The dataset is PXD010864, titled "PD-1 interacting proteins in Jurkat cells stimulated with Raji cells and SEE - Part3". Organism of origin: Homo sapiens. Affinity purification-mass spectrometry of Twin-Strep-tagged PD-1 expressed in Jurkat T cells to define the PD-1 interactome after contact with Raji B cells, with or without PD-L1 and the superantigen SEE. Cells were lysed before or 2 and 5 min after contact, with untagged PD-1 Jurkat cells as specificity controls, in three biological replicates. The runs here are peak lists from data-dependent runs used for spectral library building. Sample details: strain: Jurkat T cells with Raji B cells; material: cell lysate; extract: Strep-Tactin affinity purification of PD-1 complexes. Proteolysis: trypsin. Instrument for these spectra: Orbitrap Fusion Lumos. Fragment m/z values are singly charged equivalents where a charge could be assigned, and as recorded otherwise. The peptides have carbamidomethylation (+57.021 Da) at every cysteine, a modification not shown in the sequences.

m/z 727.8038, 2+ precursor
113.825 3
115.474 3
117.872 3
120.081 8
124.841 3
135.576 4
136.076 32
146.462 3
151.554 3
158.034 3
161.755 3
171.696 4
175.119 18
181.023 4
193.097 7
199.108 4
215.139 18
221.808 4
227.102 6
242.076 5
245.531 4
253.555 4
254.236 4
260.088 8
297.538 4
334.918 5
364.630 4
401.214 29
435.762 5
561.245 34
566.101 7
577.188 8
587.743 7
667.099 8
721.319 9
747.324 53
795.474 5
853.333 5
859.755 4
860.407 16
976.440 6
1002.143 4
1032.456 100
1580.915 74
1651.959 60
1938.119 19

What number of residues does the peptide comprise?
Residues: 12.

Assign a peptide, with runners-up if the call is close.
1. DSGYGDIWCPER (prob. 99%)

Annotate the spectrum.
136.076 = Imm-Y, 175.119 = y1+, 199.108 = int PE-CO, 227.102 = int PE, 242.076 = b3-H2O+, 260.088 = b3+, 401.214 = y3+, 561.245 = y4+, 577.188 = b6-H2O+, 747.324 = y5+, 860.407 = y6+, 1032.456 = y8+

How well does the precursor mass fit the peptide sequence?
Expected m/z 727.8039; deviation -0.1 ppm.